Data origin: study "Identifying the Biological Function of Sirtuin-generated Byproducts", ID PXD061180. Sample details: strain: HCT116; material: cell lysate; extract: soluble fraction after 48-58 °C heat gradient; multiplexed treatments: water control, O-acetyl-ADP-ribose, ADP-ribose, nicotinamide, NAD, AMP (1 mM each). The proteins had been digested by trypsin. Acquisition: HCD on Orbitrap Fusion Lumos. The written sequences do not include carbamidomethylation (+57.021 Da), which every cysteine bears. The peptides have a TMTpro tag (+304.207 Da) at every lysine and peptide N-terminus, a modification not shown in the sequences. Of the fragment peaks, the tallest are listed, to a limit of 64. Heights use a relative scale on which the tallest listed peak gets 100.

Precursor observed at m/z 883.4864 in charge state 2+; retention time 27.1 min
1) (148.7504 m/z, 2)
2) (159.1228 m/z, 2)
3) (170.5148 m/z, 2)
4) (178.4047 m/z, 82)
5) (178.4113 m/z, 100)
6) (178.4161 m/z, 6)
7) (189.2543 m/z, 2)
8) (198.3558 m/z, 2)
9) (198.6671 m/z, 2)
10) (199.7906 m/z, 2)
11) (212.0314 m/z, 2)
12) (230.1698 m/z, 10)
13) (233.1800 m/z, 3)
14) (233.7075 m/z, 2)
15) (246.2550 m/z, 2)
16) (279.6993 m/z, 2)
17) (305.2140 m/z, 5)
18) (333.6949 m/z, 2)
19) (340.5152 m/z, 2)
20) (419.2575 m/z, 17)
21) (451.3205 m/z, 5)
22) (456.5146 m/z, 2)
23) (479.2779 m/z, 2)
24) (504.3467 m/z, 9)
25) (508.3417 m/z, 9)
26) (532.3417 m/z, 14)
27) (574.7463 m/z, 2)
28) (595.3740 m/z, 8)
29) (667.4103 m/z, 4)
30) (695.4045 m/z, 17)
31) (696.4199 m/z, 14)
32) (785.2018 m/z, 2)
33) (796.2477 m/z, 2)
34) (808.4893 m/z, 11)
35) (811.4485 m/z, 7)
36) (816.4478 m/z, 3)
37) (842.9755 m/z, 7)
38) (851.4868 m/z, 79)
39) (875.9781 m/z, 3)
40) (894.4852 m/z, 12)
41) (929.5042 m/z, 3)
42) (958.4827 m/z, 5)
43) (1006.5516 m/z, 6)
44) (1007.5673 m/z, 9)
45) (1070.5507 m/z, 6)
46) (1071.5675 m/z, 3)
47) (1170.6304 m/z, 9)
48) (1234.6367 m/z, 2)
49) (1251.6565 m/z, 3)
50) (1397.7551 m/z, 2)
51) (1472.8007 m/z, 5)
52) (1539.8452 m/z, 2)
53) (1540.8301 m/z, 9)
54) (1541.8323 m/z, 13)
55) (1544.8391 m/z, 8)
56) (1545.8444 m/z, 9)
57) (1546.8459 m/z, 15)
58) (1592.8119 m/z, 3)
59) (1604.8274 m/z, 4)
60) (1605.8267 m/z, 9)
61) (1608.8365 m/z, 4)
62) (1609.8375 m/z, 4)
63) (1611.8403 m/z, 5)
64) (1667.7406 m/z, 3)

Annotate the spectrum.
851.4868 -> p-CH4SO^2+, 419.2575 -> b1, 695.4045 -> b3, 532.3417 -> b2, 696.4199 -> y4, 894.4852 -> y6-CH4SO, 808.4893 -> b4, 1007.5673 -> y7-CH4SO, 504.3467 -> a2, 508.3417 -> y2, 1170.6304 -> y8-CH4SO, 595.3740 -> y3, 811.4485 -> y5, 1070.5507 -> b6, 1006.5516 -> b6-CH4SO, 305.2140 -> tag ion, 958.4827 -> y6, 451.3205 -> y1, 667.4103 -> a3, 1071.5675 -> y7, 1251.6565 -> b9-CH4SO, 1234.6367 -> y8

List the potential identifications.
NIYLM(ox)DTSGK (99%)